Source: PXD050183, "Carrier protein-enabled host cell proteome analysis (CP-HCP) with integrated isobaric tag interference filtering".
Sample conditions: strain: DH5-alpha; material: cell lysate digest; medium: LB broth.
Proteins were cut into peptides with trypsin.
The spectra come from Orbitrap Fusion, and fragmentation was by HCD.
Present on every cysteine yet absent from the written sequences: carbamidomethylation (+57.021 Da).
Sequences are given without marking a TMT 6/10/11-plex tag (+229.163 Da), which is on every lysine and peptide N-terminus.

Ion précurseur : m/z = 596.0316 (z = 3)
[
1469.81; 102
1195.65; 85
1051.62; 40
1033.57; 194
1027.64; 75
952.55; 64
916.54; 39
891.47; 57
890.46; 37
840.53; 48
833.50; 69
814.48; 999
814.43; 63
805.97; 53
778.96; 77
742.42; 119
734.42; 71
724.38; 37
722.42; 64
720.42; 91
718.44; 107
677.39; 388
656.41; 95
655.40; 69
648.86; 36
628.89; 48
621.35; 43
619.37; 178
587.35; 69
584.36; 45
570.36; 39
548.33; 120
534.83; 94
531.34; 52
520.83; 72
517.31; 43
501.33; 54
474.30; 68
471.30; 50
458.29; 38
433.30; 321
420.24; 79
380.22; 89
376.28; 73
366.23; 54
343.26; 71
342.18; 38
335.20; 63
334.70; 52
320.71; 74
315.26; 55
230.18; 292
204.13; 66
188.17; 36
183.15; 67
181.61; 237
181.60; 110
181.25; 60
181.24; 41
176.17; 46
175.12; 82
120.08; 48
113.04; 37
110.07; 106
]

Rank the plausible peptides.
LMERPIVVAN[Deamidated]GK 99%

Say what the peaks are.
315.26 -> a(1), 343.26 -> b(1), 376.28 -> y(1), 380.22 -> b(4)^2, 420.24 -> b(5)-NH3^2, 433.30 -> y(2), 474.30 -> b(2), 534.83 -> b(7)^2, 548.33 -> y(3), 584.36 -> b(8)^2, 619.37 -> y(4), 677.39 -> b(10)^2, 718.44 -> y(5), 722.42 -> y(11)^2, 742.42 -> b(4)-NH3, 952.55 -> b(6)-NH3, 1027.64 -> y(8), 1051.62 -> b(7)-NH3

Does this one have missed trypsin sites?
None present.